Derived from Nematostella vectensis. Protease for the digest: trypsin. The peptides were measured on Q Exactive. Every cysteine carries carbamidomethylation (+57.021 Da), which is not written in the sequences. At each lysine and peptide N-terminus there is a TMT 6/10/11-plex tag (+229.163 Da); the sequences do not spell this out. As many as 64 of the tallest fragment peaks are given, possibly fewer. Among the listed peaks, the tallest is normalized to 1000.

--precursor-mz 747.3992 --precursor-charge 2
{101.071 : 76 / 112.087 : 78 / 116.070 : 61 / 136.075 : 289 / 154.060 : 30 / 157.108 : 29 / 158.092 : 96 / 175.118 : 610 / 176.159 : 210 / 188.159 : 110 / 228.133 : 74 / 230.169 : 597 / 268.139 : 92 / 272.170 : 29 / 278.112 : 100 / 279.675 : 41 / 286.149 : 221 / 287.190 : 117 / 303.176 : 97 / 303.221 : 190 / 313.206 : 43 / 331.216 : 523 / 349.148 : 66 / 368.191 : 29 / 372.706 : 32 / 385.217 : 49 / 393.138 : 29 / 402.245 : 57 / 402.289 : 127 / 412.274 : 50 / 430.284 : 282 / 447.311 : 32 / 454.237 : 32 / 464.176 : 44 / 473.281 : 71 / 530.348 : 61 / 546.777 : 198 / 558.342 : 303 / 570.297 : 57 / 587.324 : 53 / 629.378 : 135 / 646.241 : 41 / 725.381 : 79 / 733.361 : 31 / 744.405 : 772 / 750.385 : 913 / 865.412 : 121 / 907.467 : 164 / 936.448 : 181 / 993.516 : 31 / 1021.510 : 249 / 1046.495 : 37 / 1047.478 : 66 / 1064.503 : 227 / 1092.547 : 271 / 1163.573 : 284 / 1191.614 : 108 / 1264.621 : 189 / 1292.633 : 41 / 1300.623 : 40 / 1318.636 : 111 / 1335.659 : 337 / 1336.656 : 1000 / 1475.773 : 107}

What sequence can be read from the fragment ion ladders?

In neutral form, the 2+ precursor at m/z 747.3992 has a mass of 1492.784 Da.

The y ladder begins at 19.018 (water plus a proton) and is read from the C-terminus:
y1 175.118: +156.100 = R
y2 303.176: +128.058 = Q
y3 402.245: +99.069 = V
y4 473.281: +71.036 = A
y5 587.324: +114.043 = N
y6 750.385: +163.061 = Y
y7 865.412: +115.027 = D
y8 936.448: +71.036 = A
y9 1064.503: +128.055 = Q
y10 1163.573: +99.070 = V
The last y ion falls 330.22 short of MH+, which corresponds to T with the terminal +229.16

Series: b; read from: N-terminus; start: a proton (1.007):
b1 331.216: +330.209 = T with the terminal +229.16
b2 430.284: +99.068 = V
b3 558.342: +128.058 = Q
b4 629.378: +71.036 = A
b5 744.405: +115.027 = D
b6 907.467: +163.062 = Y
b7 1021.510: +114.043 = N
b8 1092.547: +71.037 = A
b9 1191.614: +99.067 = V
What is left from the last b ion to MH+ less water: 284.17 = tentatively Q + R, order unknown

The peptide in the match is TVQADYNAVQR, at 1492.784 Da by calculation.

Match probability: 0.99
Peak assignments:
imm. Q	101.071
imm. R-NH3	112.087
imm. Y	136.075
y1-H2O	157.108
y1-NH3	158.092
y1	175.118
int(VQ)	228.133
intact tag	230.169
int(YN)	278.112
y2-NH3	286.149
y2	303.176
a1	303.221
b1	331.216
int(YNA)	349.148
y3-NH3	385.217
int(DYN)	393.138
y3	402.245
a2	402.289
b2-H2O	412.274
b2	430.284
int(ADYN)	464.176
y4	473.281
a3	530.348
b3	558.342
y5-NH3	570.297
y5	587.324
b4	629.378
y6-NH3	733.361
b5	744.405
y6	750.385
y7	865.412
b6	907.467
y8	936.448
a7	993.516
b7	1021.510
y9-H2O	1046.495
y9-NH3	1047.478
y9	1064.503
b8	1092.547
y10	1163.573
b9	1191.614